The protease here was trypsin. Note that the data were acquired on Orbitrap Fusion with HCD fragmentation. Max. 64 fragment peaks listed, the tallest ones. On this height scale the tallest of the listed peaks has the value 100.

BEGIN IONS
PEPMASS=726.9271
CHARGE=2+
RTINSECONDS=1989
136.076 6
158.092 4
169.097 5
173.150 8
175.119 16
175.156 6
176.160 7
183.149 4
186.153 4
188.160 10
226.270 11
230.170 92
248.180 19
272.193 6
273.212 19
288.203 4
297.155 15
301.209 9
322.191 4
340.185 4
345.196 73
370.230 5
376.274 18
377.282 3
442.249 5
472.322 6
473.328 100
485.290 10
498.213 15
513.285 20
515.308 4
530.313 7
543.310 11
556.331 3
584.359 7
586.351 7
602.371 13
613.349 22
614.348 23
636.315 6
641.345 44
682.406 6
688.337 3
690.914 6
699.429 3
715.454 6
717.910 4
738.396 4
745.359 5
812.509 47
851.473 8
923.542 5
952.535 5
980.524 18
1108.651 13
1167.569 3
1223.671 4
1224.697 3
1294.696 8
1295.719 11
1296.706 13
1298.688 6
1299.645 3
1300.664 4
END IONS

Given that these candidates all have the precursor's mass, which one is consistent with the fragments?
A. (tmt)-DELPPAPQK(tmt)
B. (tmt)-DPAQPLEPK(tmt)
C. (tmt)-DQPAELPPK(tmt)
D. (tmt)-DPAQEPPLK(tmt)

(tmt)-DPAQPLEPK(tmt) (B). Number of matched b and y ions: 3 for A, 13 for B, 7 for C and 7 for D.

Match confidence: 0.99
Fragment matches:
* 376.274 = y1
* 473.328 = y2
* 602.371 = y3
* 715.454 = y4
* 812.509 = y5
* 1108.651 = y8
* 345.196 = b1
* 442.249 = b2
* 513.285 = b3
* 641.345 = b4
* 738.396 = b5
* 851.473 = b6
* 980.524 = b7
* 584.359 = y3-H2O
* 923.542 = y6-NH3
* 485.290 = a3
* 613.349 = a4
* 169.097 = internal PA
* 297.155 = internal PAQ
* 340.185 = internal PLE
* 230.170 = tag ion